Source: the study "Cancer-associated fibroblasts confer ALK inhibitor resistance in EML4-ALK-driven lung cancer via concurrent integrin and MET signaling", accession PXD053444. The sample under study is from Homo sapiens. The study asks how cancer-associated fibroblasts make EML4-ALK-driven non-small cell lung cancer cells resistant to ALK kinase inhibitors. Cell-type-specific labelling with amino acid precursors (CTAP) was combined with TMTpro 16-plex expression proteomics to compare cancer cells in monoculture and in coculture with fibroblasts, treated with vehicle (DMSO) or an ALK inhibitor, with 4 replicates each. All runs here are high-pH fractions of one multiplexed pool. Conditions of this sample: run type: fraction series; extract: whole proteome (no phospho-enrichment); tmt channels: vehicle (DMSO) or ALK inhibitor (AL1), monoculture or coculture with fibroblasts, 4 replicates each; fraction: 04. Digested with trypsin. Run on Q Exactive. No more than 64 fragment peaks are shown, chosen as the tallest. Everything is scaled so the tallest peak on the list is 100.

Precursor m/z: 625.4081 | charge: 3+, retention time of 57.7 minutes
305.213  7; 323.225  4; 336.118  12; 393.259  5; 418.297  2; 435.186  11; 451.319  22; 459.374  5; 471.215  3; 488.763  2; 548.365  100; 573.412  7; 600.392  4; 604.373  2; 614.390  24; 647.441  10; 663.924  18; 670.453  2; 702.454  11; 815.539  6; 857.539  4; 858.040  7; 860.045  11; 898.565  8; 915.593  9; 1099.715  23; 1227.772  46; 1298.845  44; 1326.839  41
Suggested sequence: (+304.21)-LRLVEIAQVPK(+304.21)
Confidence: confident
Monoisotopic mass: 1873.2010 Da; Backbone bonds with an ion: 6 of 10; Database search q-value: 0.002; Protein match: UTP--glucose-1-phosphate uridylyltransferase (UGP2, Q16851); Position in protein: 302-312; Species: Homo sapiens; Measured neutral mass: 1873.202 Da; Residues the ladder does not order: R2-E5, I6-A7
Fragment matches:
305.213  7 tag ion; 323.225  4 ?; 336.118  12 ?; 393.259  5 ?; 418.297  2 b1; 435.186  11 ?; 451.319  22 y1; 459.374  5 ?; 471.215  3 ?; 488.763  2 ?; 548.365  100 ?; 573.412  7 ?; 600.392  4 ?; 604.373  2 ?; 614.390  24 b8(2+); 647.441  10 y3; 663.924  18 b9(2+); 670.453  2 b3-NH3; 702.454  11 ?; 815.539  6 ?; 857.539  4 ?; 858.040  7 ?; 860.045  11 ?; 898.565  8 b5-NH3; 915.593  9 b5; 1099.715  23 b7; 1227.772  46 b8; 1298.845  44 a9; 1326.839  41 b9